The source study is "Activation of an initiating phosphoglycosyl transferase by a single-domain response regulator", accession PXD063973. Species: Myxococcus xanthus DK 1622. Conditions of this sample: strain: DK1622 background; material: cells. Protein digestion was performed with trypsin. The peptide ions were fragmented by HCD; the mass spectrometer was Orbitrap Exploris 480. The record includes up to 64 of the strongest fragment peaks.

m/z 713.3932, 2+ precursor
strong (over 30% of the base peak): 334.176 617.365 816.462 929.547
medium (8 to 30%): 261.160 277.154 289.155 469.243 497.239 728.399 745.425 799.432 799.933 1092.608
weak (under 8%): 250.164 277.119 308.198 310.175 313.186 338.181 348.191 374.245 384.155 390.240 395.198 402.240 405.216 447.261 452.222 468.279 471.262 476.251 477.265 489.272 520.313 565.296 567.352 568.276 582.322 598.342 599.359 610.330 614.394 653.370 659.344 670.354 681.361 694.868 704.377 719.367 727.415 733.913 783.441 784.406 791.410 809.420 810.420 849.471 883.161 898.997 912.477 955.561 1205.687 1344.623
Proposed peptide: GYLYIAQPPLYK
Probability: 0.99
Next best: -
Calculated monoisotopic mass: 1424.7704 Da
Error: +1.0 ppm
Cleavages seen: 8 of 11
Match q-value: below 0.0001
Taxon: Myxococcus xanthus
Residues whose order the peaks leave open: G1-Y2, P9-L10, Y11-K12
Peak labels:
  277.154 YL internal
  308.198 PPL internal
  310.175 y2
  313.186 IAQ internal
  334.176 b3
  348.191 YIA internal
  390.240 LYI internal
  469.243 a4
  471.262 PPLY internal
  476.251 YIAQ internal
  497.239 b4
  520.313 y4
  610.330 b5
  617.365 y5
  653.370 a6
  681.361 b6
  728.399 y6-NH3
  745.425 y6
  791.410 b7-H2O
  799.432 y7-NH3
  809.420 b7
  816.462 y7
  929.547 y8
  1092.608 y9
  1205.687 y10